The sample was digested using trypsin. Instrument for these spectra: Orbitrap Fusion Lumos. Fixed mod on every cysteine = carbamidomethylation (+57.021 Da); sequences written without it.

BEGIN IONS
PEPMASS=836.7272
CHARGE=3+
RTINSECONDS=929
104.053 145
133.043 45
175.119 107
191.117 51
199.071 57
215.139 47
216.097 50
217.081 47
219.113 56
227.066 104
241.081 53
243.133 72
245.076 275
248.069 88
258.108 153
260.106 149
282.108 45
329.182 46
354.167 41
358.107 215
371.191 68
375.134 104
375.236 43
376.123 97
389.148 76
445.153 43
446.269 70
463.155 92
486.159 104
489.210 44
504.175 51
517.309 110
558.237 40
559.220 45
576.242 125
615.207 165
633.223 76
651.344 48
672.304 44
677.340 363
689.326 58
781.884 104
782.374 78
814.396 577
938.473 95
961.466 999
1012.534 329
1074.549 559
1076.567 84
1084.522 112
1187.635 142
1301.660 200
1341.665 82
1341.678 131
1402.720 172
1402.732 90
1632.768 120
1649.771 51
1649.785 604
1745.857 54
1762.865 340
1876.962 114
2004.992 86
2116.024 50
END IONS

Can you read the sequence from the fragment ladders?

For precursor m/z 836.7272 and charge 3+: neutral mass 2507.160 Da.

Beginning at water plus a proton (19.018), read the y ions from the C-terminus:
y1 175.119: +156.101 = R
y3 375.236: +200.117 = possibly L/I + S, or T + V
y4 446.269: +71.033 = A
y5 517.309: +71.040 = A
y6 677.340: +160.031 = C(+57.02)
y7 814.396: +137.056 = H
y8 961.466: +147.070 = F
y9 1074.549: +113.083 = L/I
y10 1187.635: +113.086 = L/I
y11 1301.660: +114.025 = N
y12 1402.720: +101.060 = T
y14 1649.785: +247.065 = possibly C(+57.02) + S
y15 1762.865: +113.080 = L/I
y17 2004.992: +242.127 = possibly E + L/I, or K + N
Beyond the last y ion, up to the whole peptide (MH+): 503.18 = residues left unassigned

b series, read from the N-terminus, beginning at a proton (1.007):
b2 245.076: +244.069 = possibly D + E, or M(+15.99) + P
b3 376.123: +131.047 = M
b4 504.175: +128.052 = Q
b5 633.223: +129.048 = E

Across the two ladders, b 633.223 to the complement of y 1762.865: 113.09 = L/I

From these steps alone: (244.069 Da)MQELL(247.065 Da)TNLLFHCAA(200.117 Da)R. I and L are not distinguished.

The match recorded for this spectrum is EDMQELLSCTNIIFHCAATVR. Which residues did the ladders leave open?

- ED: calculated 244.070, observed 244.069
- SC[Carbamidomethyl]: calculated 247.063, observed 247.065
- TV: calculated 200.116, observed 200.117
The whole peptide comes to 2507.161 Da, against 2507.160 measured.

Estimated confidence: very high
What each peak is: 104.053 = immonium M, 133.043 = immonium C(cam), 175.119 = y1, 215.139 = int. EL-CO, 216.097 = int. TN, 217.081 = a2, 227.066 = b2-H2O, 243.133 = int. EL, 245.076 = b2, 248.069 = int. SC, 258.108 = int. QE, 260.106 = int. MQ, 329.182 = int. TNI, 358.107 = b3-H2O, 371.191 = int. QEL, 375.134 = int. DMQ, 375.236 = y3, 376.123 = b3, 389.148 = int. MQE, 446.269 = y4, 486.159 = b4-H2O, 489.210 = int. CTNI, 504.175 = b4, 517.309 = y5, 615.207 = b5-H2O, 633.223 = b5, 651.344 = y11^2, 677.340 = y6, 781.884 = y13^2, 814.396 = y7, 938.473 = y16^2, 961.466 = y8, 1074.549 = y9, 1187.635 = y10, 1301.660 = y11, 1402.720 = y12, 1632.768 = y14-NH3, 1649.785 = y14, 1745.857 = y15-NH3, 1762.865 = y15, 2004.992 = y17, 2116.024 = y18-NH3